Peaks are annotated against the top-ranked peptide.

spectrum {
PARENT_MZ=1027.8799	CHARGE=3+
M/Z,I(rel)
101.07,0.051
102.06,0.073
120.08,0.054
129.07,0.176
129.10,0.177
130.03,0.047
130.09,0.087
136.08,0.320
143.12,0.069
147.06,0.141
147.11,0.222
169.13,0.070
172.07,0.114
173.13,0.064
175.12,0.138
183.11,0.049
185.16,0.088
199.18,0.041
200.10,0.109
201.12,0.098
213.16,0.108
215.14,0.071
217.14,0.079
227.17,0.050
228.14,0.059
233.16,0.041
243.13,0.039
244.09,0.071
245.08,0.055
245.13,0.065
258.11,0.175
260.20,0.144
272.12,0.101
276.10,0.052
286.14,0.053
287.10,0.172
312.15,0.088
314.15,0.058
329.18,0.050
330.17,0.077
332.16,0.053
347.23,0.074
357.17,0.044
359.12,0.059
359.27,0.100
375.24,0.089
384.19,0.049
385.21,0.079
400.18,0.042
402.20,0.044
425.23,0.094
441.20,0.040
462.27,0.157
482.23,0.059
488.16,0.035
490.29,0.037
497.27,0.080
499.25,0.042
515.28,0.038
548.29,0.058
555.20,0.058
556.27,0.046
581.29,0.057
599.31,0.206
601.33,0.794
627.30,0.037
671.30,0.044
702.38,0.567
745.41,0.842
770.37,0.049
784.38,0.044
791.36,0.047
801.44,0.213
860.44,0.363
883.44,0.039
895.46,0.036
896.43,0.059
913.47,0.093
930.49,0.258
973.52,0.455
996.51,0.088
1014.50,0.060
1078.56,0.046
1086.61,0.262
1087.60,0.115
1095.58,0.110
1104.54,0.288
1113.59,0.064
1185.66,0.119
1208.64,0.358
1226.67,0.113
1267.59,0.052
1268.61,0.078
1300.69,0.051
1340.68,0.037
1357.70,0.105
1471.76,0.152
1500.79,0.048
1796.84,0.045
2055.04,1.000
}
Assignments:
y1	147.11
y3	347.23
y4	490.29
y7	745.41
y8	860.44
y9	973.52
y10	1086.61
y11	1185.66
y12	1300.69
y13	1357.70
y14	1471.76
b5	402.20
b6	515.28
b10	913.47
b11	1014.50
b12	1113.59
b13	1226.67
y1-H2O	129.10
y1-NH3	130.09
y13-NH3	1340.68
b5-H2O	384.19
b6-H2O	497.27
b10-H2O	895.46
b10-NH3	896.43
b11-H2O	996.51
b12-H2O	1095.58
b13-H2O	1208.64
internal-VDG	272.12
internal-DGI	286.14
internal-NGD	287.10
internal-IVDG	385.21
internal-DGIN	400.18
imm. Q	101.07
Assignment: AATGTIQNGVTVIVDGINGDVIIDPSAE[Methyl]TVK, 85%; alternatively anything else, 15%
PTMs: methylation on E28
Cleavages seen: 17 of 30
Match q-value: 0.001
Observed mass: 3080.618 Da

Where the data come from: Sample from Bacillus subtilis subsp. subtilis str. 168. Experimental condition: strain: 168. Enzyme: trypsin. Instrument for these spectra: Q Exactive.